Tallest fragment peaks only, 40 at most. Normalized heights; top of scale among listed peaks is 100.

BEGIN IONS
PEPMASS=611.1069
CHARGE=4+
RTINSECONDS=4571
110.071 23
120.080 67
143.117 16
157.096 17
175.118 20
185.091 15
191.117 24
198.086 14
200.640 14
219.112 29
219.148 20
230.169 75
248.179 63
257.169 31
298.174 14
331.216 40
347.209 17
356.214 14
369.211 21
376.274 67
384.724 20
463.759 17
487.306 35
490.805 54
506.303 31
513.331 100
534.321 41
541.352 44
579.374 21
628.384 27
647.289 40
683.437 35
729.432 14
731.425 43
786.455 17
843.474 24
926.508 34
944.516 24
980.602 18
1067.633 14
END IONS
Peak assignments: 110.071 [imm H], 120.080 [imm F], 157.096 [int SP-28], 185.091 [int SP], 191.117 [int AF-28], 219.112 [int AF], 230.169 [tag ion], 257.169 [y2(2+)], 298.174 [int PLS], 331.216 [b1], 369.211 [int PSLA], 376.274 [y1], 490.805 [y7(2+)], 513.331 [y2], 534.321 [y8(2+)], 541.352 [b3], 628.384 [b4], 683.437 [y4], 729.432 [b5], 786.455 [b6], 843.474 [b7], 926.508 [b8-18], 944.516 [b8], 980.602 [y7], 1067.633 [y8]
Hits:
1. [TMT6plex]-TPLSTGGTLAFVSPSLAVHK[TMT6plex], probability 0.99
Modified residues: a TMT 6/10/11-plex tag on the N-terminus and a TMT 6/10/11-plex tag on K20 | Calculated mass: 2440.4095 Da | Share of listed intensity explained: 69% | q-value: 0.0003 | Species: Mus musculus | Measured neutral mass: 2440.398 Da

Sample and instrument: Species: Mus musculus. Streptavidin pull-down of p110δ-AviTag or control from lysates; in-gel trypsin digestion; TMT10plex labelling; high-pH reversed-phase fractionation; nLC-MS/MS on Q Exactive Plus with HCD. Experimental condition: material: CD4+ T cell blasts; extract: streptavidin affinity purification; mixed: p110δ-AviTag vs control pull-down, unstimulated vs TCR-stimulated. The digestion used trypsin. Fragmentation by HCD; spectra measured on Q Exactive Plus.